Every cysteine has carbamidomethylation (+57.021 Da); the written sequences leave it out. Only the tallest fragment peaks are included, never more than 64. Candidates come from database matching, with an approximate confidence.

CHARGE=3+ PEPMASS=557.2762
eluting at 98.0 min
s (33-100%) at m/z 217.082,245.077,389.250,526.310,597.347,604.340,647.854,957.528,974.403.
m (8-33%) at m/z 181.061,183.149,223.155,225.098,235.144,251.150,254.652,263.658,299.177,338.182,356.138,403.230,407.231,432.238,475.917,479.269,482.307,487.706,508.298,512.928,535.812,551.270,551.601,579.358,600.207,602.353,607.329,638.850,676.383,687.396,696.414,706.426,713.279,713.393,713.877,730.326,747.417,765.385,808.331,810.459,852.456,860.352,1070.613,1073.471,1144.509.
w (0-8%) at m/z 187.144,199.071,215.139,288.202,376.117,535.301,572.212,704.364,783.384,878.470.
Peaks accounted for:
- 288.20: y2 +LR
- 389.25: y3 +T
- 526.31: y4 +H
- 263.66: y4^2
- 597.35: y5 +A
- 299.18: y5^2
- 696.41: y6 +V
- 810.46: y7 +N
- 957.53: y8 +F
- 479.27: y8^2
- 1070.61: y9 +L
- 535.81: y9^2
- 604.34: y10^2 +H
- 647.85: y11^2 +S
- 432.24: y11^3
- 475.92: y12^3 +M
- 245.08: b2 +DQ(deam)
- 376.12: b3 +M
- 600.21: b5 +SH
- 860.35: b7 +LF
- 974.40: b8 +N
- 487.71: b8^2
- 1073.47: b9 +V
- 1144.51: b10 +A
- 508.30: y4-H2O
- 254.65: y4-H2O^2
- 638.85: y11-H2O^2
- 704.36: y12-H2O^2
- 217.08: a2
- 572.21: a5
- 551.27: prec-H2O^3
- 551.60: prec-NH3^3
- 187.14: TL-CO internal
- 215.14: TL internal
- 223.16: HL-CO internal
- 225.10: SH internal
- 251.15: HL internal
- 338.18: SHL internal
- 356.14: MSH internal
Top hit: DQ(deam)MSHLFNVAHTLR
Estimated confidence: 99%
Mods: deamidation on Q2 | Precursor mass error: +1.5 ppm | Source protein: Multifunctional protein CAD (CAD, P27708) | Organism: Homo sapiens | Precursor neutral mass: 1668.807 Da | Residues the ladder does not order: D1-Q2, L13-R14

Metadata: The sample was prepared from Homo sapiens. Recorded for this sample: run type: fraction series; material: cell lysate tryptic digest; method: 2D SCX-RP UHPLC-MS/MS, long gradients; fraction: SCX 500 mM salt step. The digest was prepared with trypsin. For these spectra the fragmentation method was HCD.